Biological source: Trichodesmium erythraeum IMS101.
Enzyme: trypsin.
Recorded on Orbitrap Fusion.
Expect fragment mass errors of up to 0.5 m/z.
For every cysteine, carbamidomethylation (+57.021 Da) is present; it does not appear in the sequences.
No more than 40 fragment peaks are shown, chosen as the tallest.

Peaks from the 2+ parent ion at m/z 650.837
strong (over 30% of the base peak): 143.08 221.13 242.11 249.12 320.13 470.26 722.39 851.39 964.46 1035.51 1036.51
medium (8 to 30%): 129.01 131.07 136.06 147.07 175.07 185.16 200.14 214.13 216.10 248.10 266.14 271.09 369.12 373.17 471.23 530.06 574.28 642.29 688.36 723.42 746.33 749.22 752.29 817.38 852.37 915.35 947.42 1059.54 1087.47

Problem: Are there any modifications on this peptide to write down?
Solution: No modifications to list.

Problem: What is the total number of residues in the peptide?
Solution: 11 residues in total.

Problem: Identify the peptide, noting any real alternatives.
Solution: QHAIELGYVDR - high, 99%

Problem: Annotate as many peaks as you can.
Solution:
y9: 1035.51
y7: 851.39
b2-NH3: 249.12
y9 isotope: 1036.51
y6: 722.39
y8: 964.46
b3-NH3: 320.13
y1: 175.07
b2-H2O: 248.10
imm Y: 136.06
y7 isotope: 852.37
b2: 266.14
y6 isotope: 723.42
y8-NH3: 947.42
b7: 749.22

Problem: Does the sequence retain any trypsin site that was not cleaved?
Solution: Zero missed sites.